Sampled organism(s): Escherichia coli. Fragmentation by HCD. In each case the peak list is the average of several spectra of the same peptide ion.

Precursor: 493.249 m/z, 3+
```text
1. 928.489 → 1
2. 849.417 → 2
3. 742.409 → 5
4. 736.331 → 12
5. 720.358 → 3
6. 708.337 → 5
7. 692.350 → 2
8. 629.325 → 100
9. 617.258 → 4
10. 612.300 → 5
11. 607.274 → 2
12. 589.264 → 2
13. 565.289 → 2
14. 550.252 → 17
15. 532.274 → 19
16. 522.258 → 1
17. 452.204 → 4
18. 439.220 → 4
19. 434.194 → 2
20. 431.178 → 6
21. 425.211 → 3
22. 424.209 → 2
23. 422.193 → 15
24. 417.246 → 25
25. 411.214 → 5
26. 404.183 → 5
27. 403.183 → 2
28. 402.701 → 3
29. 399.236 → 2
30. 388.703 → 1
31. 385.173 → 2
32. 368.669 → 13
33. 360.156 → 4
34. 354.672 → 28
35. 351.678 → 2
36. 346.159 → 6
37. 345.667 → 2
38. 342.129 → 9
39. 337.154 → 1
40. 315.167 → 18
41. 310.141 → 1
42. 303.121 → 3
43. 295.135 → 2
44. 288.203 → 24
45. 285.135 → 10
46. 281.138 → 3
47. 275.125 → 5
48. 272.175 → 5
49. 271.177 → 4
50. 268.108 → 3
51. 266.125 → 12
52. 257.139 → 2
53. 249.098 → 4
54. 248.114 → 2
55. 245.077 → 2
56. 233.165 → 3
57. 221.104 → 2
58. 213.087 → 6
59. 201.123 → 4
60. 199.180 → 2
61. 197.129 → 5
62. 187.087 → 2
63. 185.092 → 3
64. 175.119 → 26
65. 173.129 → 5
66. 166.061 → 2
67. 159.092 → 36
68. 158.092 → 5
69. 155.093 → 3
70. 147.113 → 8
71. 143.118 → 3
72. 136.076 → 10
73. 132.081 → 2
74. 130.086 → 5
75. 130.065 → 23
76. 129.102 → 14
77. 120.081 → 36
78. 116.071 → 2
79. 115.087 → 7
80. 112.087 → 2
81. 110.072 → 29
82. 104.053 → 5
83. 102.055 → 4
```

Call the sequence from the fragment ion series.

The neutral mass calculated from the precursor m/z 493.249 and charge 3+ is 1476.725 Da.

Take water plus a proton (19.018) as the start and read the y series from the C-terminus:
y1 175.119: +156.101 = R
y2 288.203: +113.084 = L/I
y3 417.246: +129.043 = E
y4 532.274: +115.028 = D
y5 629.325: +97.051 = P
y6 742.409: +113.084 = L/I
y7 928.489: +186.080 = W
Delta (MH+ - last y): 549.24 = a gap, not read here

b ions, from the N-terminus, starting at a proton (1.007):
b2 285.135: +284.128 = a gap that may be F + H (this step gives no order)
b3 422.193: +137.058 = H
b4 550.252: +128.059 = Q
b5 736.331: +186.079 = W
b6 849.417: +113.086 = L/I

Together the steps give [gap 284.128]HQWLPDELR, with each open stretch written as its mass. Mass does not tell L from I, so L stands for either.

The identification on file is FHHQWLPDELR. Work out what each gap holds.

FH accounts for the 284.128 gap (calc. 284.127).
The peptide's calculated mass is 1476.726 Da.

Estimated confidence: high
Ion assignments: imm. E = 102.055 | imm. H = 110.072 | imm. R-17 = 112.087 | imm. F = 120.081 | y1-17 = 158.092 | imm. W = 159.092 | y1 = 175.119 | internal PD-28 = 185.092 | internal PD = 213.087 | internal DE = 245.077 | a2 = 257.139 | internal HQ = 266.125 | y2-17 = 271.177 | internal HH = 275.125 | b2 = 285.135 | y2 = 288.203 | y5^2+ = 315.167 | internal PDE = 342.129 | b5-17^2+ = 360.156 | b5^2+ = 368.669 | y3-18 = 399.236 | internal HHQ = 403.183 | b3-18 = 404.183 | y3 = 417.246 | b3 = 422.193 | b6^2+ = 425.211 | internal HQW = 452.204 | a4 = 522.258 | y4 = 532.274 | b4 = 550.252 | internal HQWL = 565.289 | internal HHQW = 589.264 | y5-17 = 612.300 | y5 = 629.325 | a5 = 708.337 | b5 = 736.331 | y6 = 742.409 | b6 = 849.417 | y7 = 928.489